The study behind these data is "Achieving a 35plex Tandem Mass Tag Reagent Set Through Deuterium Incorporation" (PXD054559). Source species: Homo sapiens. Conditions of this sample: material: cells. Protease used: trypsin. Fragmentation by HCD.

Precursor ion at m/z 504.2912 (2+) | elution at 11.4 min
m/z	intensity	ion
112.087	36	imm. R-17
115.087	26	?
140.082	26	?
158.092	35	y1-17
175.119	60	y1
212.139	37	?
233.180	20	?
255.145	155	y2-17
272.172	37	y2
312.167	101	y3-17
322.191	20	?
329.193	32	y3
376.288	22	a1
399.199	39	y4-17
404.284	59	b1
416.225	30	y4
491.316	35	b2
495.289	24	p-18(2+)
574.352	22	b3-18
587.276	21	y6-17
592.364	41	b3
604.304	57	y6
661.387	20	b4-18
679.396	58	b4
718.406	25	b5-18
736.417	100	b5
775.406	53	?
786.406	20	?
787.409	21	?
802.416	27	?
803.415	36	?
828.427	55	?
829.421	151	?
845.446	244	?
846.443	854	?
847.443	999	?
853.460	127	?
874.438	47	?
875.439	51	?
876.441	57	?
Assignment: [TMTpro]-VSTSGPR, 90%
Modifications: a TMTpro tag on the N-terminus; Backbone bonds with an ion: 6 of 6; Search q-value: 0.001; Source protein: Keratin, type II cytoskeletal 8 (KRT8, P05787); Taxon: Homo sapiens; Observed mass: 1006.568 Da; Stretches of unproven order: none